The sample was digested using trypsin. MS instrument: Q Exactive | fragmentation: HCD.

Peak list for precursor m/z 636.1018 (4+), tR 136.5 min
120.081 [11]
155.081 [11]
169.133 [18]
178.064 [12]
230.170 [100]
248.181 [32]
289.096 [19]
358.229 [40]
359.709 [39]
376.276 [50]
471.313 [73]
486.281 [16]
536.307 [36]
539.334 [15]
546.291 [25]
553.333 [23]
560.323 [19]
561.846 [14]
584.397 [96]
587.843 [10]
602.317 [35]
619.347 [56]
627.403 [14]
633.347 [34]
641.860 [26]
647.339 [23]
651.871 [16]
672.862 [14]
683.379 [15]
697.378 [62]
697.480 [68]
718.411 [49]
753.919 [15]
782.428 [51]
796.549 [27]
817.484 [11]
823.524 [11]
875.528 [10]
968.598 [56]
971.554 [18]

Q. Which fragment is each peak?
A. 376.276 y1+; 536.307 y2+; 358.229 b1+; 471.313 b2+; 584.397 b3+; 697.480 b4+; 796.549 b5+; 968.598 b7+; 553.333 b8++; 633.347 b9++; 697.378 b10++; 753.919 b11++; 782.428 b12++; 619.347 y3-CH4SO+; 718.411 y4-CH4SO+; 817.484 y5-CH4SO+; 971.554 y7-CH4SO+; 155.081 internal-GP; 289.096 internal-C[+57.0215]Q; 230.170 cleaved tag

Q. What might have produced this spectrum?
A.
* [+229.1629]-QLILVGDHC[+57.0215]QLGPVVM[+15.9949]C[+57.0215]K[+229.1629], 99%

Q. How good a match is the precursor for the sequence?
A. Theoretical m/z = 636.0993, thus error = +3.9 ppm.

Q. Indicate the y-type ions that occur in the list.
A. y1 and y2.

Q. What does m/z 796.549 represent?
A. m/z 796.549 represents b5+, namely the first 5 residues (QLILV), charge 1+.

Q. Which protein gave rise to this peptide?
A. Regulator of nonsense transcripts 1 (UPF1, Q92900), residues 667 to 684.